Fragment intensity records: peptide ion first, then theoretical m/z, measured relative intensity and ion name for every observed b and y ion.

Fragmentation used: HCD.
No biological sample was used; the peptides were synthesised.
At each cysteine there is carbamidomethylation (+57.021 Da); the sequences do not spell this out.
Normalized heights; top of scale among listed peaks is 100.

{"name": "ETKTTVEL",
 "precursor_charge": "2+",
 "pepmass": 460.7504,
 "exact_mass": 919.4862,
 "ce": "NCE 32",
 "masses": [132.102, 231.098, 261.145, 359.193, 396.229, 460.240, 561.288, 660.356, 690.403, 789.399],
 "heights": [100, 21, 6, 19, 2, 30, 22, 32, 19, 11],
 "ion": ["y1", "b2", "y2", "b3", "y7(2+)", "b4", "b5", "b6", "y6", "b7"]}

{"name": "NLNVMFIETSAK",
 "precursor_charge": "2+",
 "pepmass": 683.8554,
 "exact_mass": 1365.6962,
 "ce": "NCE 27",
 "masses": [147.113, 218.150, 228.134, 305.182, 342.177, 406.230, 441.246, 535.272, 572.286, 648.356, 795.425, 832.439, 926.465, 1025.534, 1139.577],
 "heights": [2, 2, 60, 5, 31, 11, 21, 14, 4, 20, 52, 1, 100, 42, 86],
 "ion": ["y1", "y2", "b2", "y3", "b3", "y4", "b4", "y5", "b5", "y6", "y7", "b7", "y8", "y9", "y10"]}

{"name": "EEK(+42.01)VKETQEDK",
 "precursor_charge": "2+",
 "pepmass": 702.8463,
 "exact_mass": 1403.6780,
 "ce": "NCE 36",
 "masses": [147.113, 259.092, 262.140, 391.182, 429.198, 443.729, 519.241, 528.266, 573.804, 620.289, 638.325, 749.331, 785.404, 877.426, 886.452, 976.495, 1014.510, 1146.600, 1258.580],
 "heights": [46, 8, 81, 20, 70, 2, 9, 4, 34, 45, 13, 56, 10, 100, 6, 61, 2, 17, 3],
 "ion": ["y1", "b2", "y2", "y3", "b3", "b7(2+)", "y4", "b4", "y9(2+)", "y5", "y10(2+)", "y6", "b6", "y7", "b7", "y8", "b8", "y9", "b10"]}

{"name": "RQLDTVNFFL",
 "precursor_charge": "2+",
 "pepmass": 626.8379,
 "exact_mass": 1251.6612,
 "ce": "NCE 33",
 "masses": [132.102, 279.170, 307.666, 357.201, 398.251, 414.222, 487.756, 513.278, 614.326, 713.394, 827.437, 974.505, 1121.574],
 "heights": [4, 31, 2, 4, 3, 4, 16, 11, 25, 27, 100, 70, 5],
 "ion": ["y1", "y2", "b5(2+)", "b6(2+)", "b3", "b7(2+)", "b8(2+)", "b4", "b5", "b6", "b7", "b8", "b9"]}

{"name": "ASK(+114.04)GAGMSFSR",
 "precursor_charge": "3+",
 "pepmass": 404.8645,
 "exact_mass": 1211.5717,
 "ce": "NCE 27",
 "masses": [159.076, 175.119, 205.113, 248.629, 262.151, 314.150, 401.214, 409.219, 458.236, 496.251, 527.759, 529.273, 571.275, 586.294, 627.292, 684.313, 717.335, 755.350, 812.372],
 "heights": [4, 6, 3, 6, 20, 2, 3, 32, 4, 100, 4, 7, 2, 16, 10, 17, 4, 3, 13],
 "ion": ["b2", "y1", "y3(2+)", "y4(2+)", "y2", "y5(2+)", "b3", "y3", "b4", "y4", "y9(2+)", "b5", "y10(2+)", "b6", "y5", "y6", "b7", "y7", "y8"]}

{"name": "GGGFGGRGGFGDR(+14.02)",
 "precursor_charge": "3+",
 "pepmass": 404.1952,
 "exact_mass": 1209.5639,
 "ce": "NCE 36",
 "masses": [115.050, 172.072, 189.135, 304.162, 361.183, 389.701, 418.212, 446.723, 508.251, 520.257, 548.768, 565.273, 577.279, 589.284, 622.294],
 "heights": [17, 5, 24, 1, 6, 1, 8, 100, 3, 15, 12, 5, 1, 2, 19],
 "ion": ["b2", "b3", "y1", "y2", "y3", "y7(2+)", "y8(2+)", "y9(2+)", "y4", "y10(2+)", "y11(2+)", "y5", "y12(2+)", "b7", "y6"]}

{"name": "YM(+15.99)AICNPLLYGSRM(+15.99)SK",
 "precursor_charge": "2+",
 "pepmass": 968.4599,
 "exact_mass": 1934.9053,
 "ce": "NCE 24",
 "masses": [311.106, 382.143, 495.227, 655.258, 681.335, 721.350, 769.301, 777.892, 778.373, 813.411, 844.398, 886.928, 895.407, 957.482, 979.438, 1092.522, 1167.619, 1255.585, 1281.662, 1441.693, 1554.777, 1555.740, 1625.814],
 "heights": [37, 68, 42, 13, 84, 22, 36, 24, 18, 81, 93, 15, 24, 52, 29, 25, 100, 24, 44, 76, 14, 19, 25],
 "ion": ["b2", "b3", "b4", "b5", "y6", "y12(2+)", "b6", "y13(2+)", "b13(2+)", "y14(2+)", "y7", "y15(2+)", "b15(2+)", "y8", "b8", "b9", "y10", "b10", "y11", "y12", "y13", "b13", "y14"]}

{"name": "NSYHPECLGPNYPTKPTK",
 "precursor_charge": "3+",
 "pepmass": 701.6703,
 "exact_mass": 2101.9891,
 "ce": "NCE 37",
 "masses": [147.113, 202.082, 248.160, 336.208, 345.213, 365.146, 417.740, 444.669, 473.308, 502.204, 523.287, 551.798, 574.356, 671.409, 728.300, 801.403, 834.472, 888.331, 948.515, 1001.415, 1045.568, 1058.436, 1102.589, 1215.673, 1269.532],
 "heights": [32, 10, 20, 16, 100, 14, 6, 6, 20, 51, 8, 4, 8, 98, 16, 7, 23, 33, 12, 14, 10, 37, 12, 6, 14],
 "ion": ["y1", "b2", "y2", "y6(2+)", "y3", "b3", "y7(2+)", "b7(2+)", "y4", "b4", "y9(2+)", "y10(2+)", "y5", "y6", "b6", "y14(2+)", "y7", "b7", "y8", "b8", "y9", "b9", "y10", "y11", "b11"]}

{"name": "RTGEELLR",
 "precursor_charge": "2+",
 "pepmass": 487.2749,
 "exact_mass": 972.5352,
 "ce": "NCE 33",
 "masses": [175.119, 288.203, 401.287, 444.220, 530.330, 573.263, 659.372, 686.347, 716.394, 799.431, 817.441],
 "heights": [100, 5, 19, 12, 12, 36, 5, 38, 14, 33, 31],
 "ion": ["y1", "y2", "y3", "b4", "y4", "b5", "y5", "b6", "y6", "b7", "y7"]}

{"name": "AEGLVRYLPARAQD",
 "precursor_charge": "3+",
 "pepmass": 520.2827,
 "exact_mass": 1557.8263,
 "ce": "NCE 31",
 "masses": [201.087, 258.108, 313.685, 329.169, 385.711, 395.216, 489.242, 545.294, 560.279, 594.828, 613.854, 626.362, 651.370, 657.331, 679.881, 744.402, 770.416, 789.425, 902.509],
 "heights": [16, 4, 1, 8, 3, 2, 1, 3, 3, 9, 3, 4, 5, 41, 100, 17, 7, 8, 3],
 "ion": ["b2", "b3", "b6(2+)", "y6(2+)", "y7(2+)", "b7(2+)", "y4", "y9(2+)", "y5", "y10(2+)", "b11(2+)", "b6", "y11(2+)", "y6", "y12(2+)", "y13(2+)", "y7", "b7", "b8"]}

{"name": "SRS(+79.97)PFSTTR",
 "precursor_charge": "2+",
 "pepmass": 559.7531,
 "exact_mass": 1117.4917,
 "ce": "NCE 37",
 "masses": [175.119, 244.140, 276.167, 354.687, 377.214, 411.139, 464.246, 611.315, 655.260, 708.367],
 "heights": [35, 17, 6, 10, 6, 17, 16, 12, 3, 100],
 "ion": ["y1", "b2", "y2", "y6(2+)", "y3", "b3", "y4", "y5", "b5", "y6"]}

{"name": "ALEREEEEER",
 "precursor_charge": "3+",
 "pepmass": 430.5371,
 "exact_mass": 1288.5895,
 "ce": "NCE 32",
 "masses": [175.119, 185.128, 304.162, 433.204, 488.720, 553.241, 562.247, 609.784, 691.289, 728.357, 820.332],
 "heights": [17, 6, 25, 9, 20, 100, 7, 46, 4, 2, 7],
 "ion": ["y1", "b2", "y2", "y3", "y7(2+)", "y8(2+)", "y4", "y9(2+)", "y5", "b6", "y6"]}